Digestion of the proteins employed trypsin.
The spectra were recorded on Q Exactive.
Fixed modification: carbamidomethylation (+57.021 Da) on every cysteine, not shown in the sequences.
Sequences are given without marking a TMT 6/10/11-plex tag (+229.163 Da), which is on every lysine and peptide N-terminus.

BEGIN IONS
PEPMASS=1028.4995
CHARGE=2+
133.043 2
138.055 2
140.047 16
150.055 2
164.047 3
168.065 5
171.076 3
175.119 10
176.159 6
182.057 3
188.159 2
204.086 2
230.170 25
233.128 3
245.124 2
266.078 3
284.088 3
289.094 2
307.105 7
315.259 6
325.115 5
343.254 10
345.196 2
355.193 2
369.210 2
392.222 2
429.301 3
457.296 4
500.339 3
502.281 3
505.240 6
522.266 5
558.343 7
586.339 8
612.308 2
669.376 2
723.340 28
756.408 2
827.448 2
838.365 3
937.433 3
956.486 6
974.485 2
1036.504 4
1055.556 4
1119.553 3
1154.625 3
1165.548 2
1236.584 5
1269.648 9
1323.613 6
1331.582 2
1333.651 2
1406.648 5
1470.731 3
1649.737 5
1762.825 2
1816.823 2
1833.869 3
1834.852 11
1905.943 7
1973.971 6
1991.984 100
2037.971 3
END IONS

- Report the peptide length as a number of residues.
  16 residues long.

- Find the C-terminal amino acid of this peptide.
  R, that is, arginine.

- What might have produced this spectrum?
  {"LNEM(+15.99)SAEVVDSNPYSR": "99%"}

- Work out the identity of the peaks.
  175.119: y1
230.170: cleaved tag
245.124: y2-NH3
315.259: a1
343.254: b1
429.301: a2
457.296: b2
505.240: y4-NH3
522.266: y4
558.343: a3
586.339: b3
669.376: b4-CH4SO
723.340: y6
756.408: b5-CH4SO
827.448: b6-CH4SO
838.365: y7
937.433: y8
956.486: b7-CH4SO
1036.504: y9
1055.556: b8-CH4SO
1119.553: b8
1154.625: b9-CH4SO
1165.548: y10
1236.584: y11
1269.648: b10-CH4SO
1323.613: y12
1333.651: b10
1406.648: y13-CH4SO
1470.731: b12-CH4SO
1649.737: y15-CH4SO

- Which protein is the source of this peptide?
  Ubiquitin-like modifier-activating enzyme 5 (NEMVEDRAFT_v1g189522, A7SGA5), residues 33 to 48.

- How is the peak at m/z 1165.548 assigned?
  Ion: y10. m/z: 1165.548. Corresponds to the last 10 residues (EVVDSNPYSR), charge 1+.

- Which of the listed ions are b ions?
  b1, b2, b3, b8 and b10.